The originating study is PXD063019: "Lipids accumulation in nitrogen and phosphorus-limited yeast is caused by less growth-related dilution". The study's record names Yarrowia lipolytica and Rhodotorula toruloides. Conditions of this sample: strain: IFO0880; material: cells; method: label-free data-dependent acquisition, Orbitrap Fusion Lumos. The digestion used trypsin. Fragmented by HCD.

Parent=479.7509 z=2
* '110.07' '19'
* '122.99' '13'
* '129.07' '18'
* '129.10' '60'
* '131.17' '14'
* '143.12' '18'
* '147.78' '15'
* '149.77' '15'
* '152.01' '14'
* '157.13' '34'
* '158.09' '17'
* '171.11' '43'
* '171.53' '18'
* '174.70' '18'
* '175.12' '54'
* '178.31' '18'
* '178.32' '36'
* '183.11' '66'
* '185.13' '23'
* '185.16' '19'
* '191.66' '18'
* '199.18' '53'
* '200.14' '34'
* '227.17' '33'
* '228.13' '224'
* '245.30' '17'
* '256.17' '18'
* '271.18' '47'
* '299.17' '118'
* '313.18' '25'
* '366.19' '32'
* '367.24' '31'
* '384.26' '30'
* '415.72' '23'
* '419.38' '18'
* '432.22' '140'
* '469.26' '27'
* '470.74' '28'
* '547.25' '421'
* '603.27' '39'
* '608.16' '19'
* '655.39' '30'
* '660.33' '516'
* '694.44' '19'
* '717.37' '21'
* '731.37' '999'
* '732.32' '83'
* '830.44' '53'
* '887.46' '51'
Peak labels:
175.12  y1
432.22  y3
547.25  y4
660.33  y5
731.37  y6
366.19  y6^2+
830.44  y7
415.72  y7^2+
887.46  y8
129.07  b2
228.13  b3
299.17  b4
158.09  y1-NH3
200.14  a3
271.18  a4
470.74  precursor-H2O^2+
143.12  int(VA-CO)
157.13  int(AL-CO)
171.11  int(VA)
185.13  int(AL)
Matches:
1) AGVALDQER: 99%
Modifications: none | Molecular formula: C39H67N13O15 | Mass error: -0.7 ppm | Neutral mass: 957.487 Da